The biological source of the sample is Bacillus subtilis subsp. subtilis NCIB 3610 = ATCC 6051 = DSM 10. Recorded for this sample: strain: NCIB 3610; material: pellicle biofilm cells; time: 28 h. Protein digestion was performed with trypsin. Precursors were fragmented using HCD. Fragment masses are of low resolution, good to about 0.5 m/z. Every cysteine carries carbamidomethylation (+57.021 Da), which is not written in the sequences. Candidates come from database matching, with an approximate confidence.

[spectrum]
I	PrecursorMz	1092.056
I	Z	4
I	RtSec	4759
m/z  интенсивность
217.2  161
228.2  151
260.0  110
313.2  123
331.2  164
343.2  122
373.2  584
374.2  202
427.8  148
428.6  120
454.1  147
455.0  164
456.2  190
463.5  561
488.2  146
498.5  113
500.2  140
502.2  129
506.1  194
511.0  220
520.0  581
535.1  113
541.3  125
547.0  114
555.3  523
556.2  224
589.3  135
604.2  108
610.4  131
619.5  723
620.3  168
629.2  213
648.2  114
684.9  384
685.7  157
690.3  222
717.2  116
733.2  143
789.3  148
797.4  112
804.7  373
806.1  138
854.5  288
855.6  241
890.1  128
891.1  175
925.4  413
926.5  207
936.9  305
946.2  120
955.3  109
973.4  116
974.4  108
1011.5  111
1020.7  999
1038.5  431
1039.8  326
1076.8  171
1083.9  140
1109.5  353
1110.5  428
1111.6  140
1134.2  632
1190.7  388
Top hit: ETIREPQALAQMIENFDINIMQATPTLWHALVTSEPEK
Chance of being right: 0.99
Molecular formula: C193H306N50O61S2
Theoretical neutral mass: 4364.1821 Da
Share of listed intensity explained: 48%
Bond coverage: 18 of 37
Taxon: Bacillus subtilis
Stretches of unproven order: E1-R4, P6-Q7, I13-E14, N15-F16, D17-N19, I20-W28, A30-L31, P36-K38
Fragment matches: y3 = 373.2 | y4 = 502.2 | y5 = 589.3 | y6 = 690.3 | y7 = 789.3 | y9 = 973.4 | y10 = 1110.5 | y19^2+ = 1076.8 | b4 = 500.2 | b5 = 629.2 | b7^2+ = 427.8 | b8 = 925.4 | b8^2+ = 463.5 | b9 = 1038.5 | b9^2+ = 520.0 | b10 = 1109.5 | b10^2+ = 555.3 | b11^2+ = 619.5 | b12^2+ = 684.9 | b14^2+ = 806.1 | b16^2+ = 936.9 | y3 iso1 = 374.2 | b8 iso1 = 926.5 | y10 iso1 = 1111.6